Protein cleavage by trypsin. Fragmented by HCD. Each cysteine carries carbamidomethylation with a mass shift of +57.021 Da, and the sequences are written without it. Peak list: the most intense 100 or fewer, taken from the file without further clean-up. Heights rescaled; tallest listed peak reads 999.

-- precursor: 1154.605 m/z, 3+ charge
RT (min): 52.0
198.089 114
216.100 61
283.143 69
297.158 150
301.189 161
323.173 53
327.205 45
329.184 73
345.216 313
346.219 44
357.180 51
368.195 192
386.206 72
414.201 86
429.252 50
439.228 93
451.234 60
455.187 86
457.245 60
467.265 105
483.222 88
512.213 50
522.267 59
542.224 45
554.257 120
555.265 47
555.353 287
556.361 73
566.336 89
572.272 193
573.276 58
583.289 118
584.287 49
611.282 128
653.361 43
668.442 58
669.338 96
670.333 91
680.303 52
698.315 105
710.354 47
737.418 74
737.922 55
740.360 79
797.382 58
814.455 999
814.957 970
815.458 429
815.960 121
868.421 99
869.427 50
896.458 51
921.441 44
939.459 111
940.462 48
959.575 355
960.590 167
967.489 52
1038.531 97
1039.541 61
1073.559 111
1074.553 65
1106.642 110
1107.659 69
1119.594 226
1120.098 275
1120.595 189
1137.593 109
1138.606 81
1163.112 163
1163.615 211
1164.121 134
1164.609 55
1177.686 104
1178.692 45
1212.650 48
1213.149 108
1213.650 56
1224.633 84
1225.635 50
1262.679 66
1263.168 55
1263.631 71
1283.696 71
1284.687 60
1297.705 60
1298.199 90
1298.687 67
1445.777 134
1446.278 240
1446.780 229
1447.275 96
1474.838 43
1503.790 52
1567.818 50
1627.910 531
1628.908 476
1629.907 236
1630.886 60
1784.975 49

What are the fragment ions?
b3-H2O 198.089
b3 216.100
internal PGQ 283.143
internal PAQ 297.158
a4 301.189
internal PGPA 323.173
y3-H2O 327.205
b4 329.184
y3 345.216
y3 iso1 346.219
internal LGAD 357.180
b5-H2O 368.195
b5 386.206
a6 429.252
b6-H2O 439.228
internal PGPAQ 451.234
b6 457.245
internal PAQAV 467.265
internal PGQGDG 512.213
internal PGPAQA 522.267
b7-H2O 554.257
b7-H2O iso1 555.265
y5 555.353
y5 iso1 556.361
internal PAQAVV 566.336
b7 572.272
b7 iso1 573.276
y6 668.442
y14²⁺ 737.418
y14²⁺ iso1 737.922
b9 740.360
y16²⁺ 814.455
y16²⁺ iso1 814.957
y16²⁺ iso2 815.458
y16²⁺ iso3 815.960
b10 868.421
b10 iso1 869.427
b11-H2O 921.441
b11 939.459
b11 iso1 940.462
y9 959.575
b12 1038.531
b12 iso1 1039.541
y10 1106.642
y23²⁺ 1119.594
y23²⁺ iso1 1120.098
y23²⁺ iso2 1120.595
b13 1137.593
b13 iso1 1138.606
y24²⁺ 1163.112
y24²⁺ iso1 1163.615
y24²⁺ iso2 1164.121
y11 1177.686
y11 iso1 1178.692
y25²⁺ 1212.650
y25²⁺ iso1 1213.149
y25²⁺ iso2 1213.650
b14 1224.633
b14 iso1 1225.635
y27²⁺ 1297.705
y27²⁺ iso1 1298.199
y30²⁺ 1445.777
y30²⁺ iso1 1446.278
y30²⁺ iso2 1446.780
y30²⁺ iso3 1447.275
y16 1627.910
y16 iso1 1628.908
y16 iso2 1629.907

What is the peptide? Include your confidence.
1) ASGLGADPAQAVVSPGQGDGVPGPAQAFPGHLPLPTK (prob. 99%)

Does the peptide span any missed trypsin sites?
No missed sites.

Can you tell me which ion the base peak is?
m/z 814.455 is y16²⁺: the last 16 residues (PGPAQAFPGHLPLPTK), charge 2+.

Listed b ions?
b3, b4, b5, b6, b7, b9, b10, b11, b12, b13 and b14.